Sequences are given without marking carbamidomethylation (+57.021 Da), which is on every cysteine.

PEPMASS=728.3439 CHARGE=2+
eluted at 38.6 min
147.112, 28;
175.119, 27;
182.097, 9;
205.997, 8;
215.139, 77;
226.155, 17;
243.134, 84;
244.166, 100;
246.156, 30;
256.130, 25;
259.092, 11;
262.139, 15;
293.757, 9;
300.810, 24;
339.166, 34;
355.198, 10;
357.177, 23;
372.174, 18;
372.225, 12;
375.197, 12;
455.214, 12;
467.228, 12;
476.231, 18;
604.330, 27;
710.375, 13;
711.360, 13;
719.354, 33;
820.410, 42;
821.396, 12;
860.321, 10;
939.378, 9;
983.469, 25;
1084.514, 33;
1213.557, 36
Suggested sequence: LEETYTN[Deamidated]KDVDK
Estimated probability: 98%
Modifications: deamidation on N7 | Elemental formula: C62H98N14O26 | Calculated monoisotopic mass: 1454.6777 Da | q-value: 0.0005 | From protein: Hydroxymethylglutaryl-CoA synthase, mitochondrial (Hmgcs2, P22791) | Protein positions: 343-354 | Protein's organism: Rattus norvegicus | Observed mass: 1454.673 Da | Order not shown by the fragments: L1-E2, D9-V10
Ions assigned:
y1	147.112
y2	262.139
y4	476.231
y5	604.330
y6	719.354
y7	820.410
y8	983.469
y9	1084.514
y10	1213.557
b2	243.134
b3	372.174
b4-H2O	455.214
a2	215.139
int(EE)	259.092

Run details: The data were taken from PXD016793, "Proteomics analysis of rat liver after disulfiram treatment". Organism: Rattus norvegicus. Recorded for this sample: strain: Sprague-Dawley; material: liver; treatment: disulfiram; dose: 100 mg/kg body weight; medium: standard diet; time: 12 weeks. Proteins were digested with trypsin. Setup: Q Exactive, HCD.